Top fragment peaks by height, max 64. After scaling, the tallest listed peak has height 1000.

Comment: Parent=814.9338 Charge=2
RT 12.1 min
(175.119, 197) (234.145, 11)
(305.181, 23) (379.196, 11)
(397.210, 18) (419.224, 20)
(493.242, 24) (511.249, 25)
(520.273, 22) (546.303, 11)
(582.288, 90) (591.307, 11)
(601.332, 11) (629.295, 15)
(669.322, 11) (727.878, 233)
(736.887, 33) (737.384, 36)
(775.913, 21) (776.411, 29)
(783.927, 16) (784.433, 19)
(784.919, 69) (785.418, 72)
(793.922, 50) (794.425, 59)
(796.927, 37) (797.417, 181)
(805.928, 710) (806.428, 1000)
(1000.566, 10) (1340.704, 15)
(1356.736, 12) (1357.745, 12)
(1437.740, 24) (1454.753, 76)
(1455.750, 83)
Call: FLREQGLRPQNDR
Match confidence: 0.90
Measured neutral mass: 1627.853 Da
Labelled peaks:
175.119  y1
629.295  y5
546.303  b4
1000.566  b8
1454.753  b12
727.878  b12++
805.928  parent-H2O++
806.428  parent-H2O++ iso1
1455.750  b12 iso1

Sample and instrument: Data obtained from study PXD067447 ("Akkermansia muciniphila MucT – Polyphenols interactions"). Sample: Akkermansia muciniphila ATCC BAA-835. Protein digestion was performed with trypsin. The instrument was Orbitrap Exploris 480, and the fragmentation method was HCD.